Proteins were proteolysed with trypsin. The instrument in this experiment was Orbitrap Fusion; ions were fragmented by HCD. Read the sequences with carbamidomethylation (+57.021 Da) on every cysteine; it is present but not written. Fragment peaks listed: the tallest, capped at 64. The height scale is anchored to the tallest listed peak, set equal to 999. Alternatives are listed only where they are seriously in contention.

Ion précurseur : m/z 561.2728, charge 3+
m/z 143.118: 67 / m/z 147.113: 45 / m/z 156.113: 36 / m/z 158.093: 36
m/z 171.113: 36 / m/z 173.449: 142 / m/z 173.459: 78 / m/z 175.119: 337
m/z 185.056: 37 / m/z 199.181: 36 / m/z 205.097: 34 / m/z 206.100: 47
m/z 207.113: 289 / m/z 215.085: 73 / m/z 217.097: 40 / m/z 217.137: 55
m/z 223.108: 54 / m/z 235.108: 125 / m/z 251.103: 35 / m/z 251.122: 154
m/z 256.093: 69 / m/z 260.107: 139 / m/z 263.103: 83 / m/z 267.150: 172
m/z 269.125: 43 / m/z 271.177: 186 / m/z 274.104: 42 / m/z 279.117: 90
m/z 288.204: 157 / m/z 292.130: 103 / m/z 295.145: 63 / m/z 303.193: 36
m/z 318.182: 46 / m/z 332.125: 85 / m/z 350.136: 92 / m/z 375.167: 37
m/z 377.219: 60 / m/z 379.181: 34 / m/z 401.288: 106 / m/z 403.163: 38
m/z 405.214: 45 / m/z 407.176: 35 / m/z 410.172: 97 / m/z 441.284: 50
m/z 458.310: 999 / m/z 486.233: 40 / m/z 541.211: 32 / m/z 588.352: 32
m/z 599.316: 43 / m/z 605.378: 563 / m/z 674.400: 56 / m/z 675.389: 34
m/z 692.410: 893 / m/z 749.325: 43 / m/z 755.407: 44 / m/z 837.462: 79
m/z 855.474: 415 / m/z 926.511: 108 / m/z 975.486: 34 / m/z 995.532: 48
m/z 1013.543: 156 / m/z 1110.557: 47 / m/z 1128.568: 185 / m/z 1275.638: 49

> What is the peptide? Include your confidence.
GAMFFDSAYSFGIIR (0.99)

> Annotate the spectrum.
y1 175.119, y2 288.204, y3 401.288, y4 458.310, y5 605.378, y5++ 303.193, y6 692.410, y7 855.474, y8 926.511, y9 1013.543, y10 1128.568, y11 1275.638, b3 260.107, b4 407.176, y1-NH3 158.093, y2-NH3 271.177, y4-NH3 441.284, y5-NH3 588.352, y6-H2O 674.400, y6-NH3 675.389, y7-H2O 837.462, y9-H2O 995.532, y10-H2O 1110.557, a4 379.181, int. GI-CO 143.118, int. GI 171.113, int. FG 205.097, int. AY-CO 207.113, int. YS-CO 223.108, int. AY 235.108, int. YS 251.103, int. MF-CO 251.122, int. DSA-H2O 256.093, int. FD 263.103, int. FF-CO 267.150, int. DSA 274.104, int. MF 279.117, int. SFG 292.130, int. FF 295.145, int. FGI 318.182, int. FDS-H2O 332.125, int. FDS 350.136, int. SFGI 405.214, int. FFD 410.172, int. MFFD 541.211

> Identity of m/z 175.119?
The ion observed at m/z 175.119 is y1. It represents the last residue (R), charge 1+.

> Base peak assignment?
Ion: y4. m/z: 458.310. Corresponds to the last 4 residues (GIIR), charge 1+.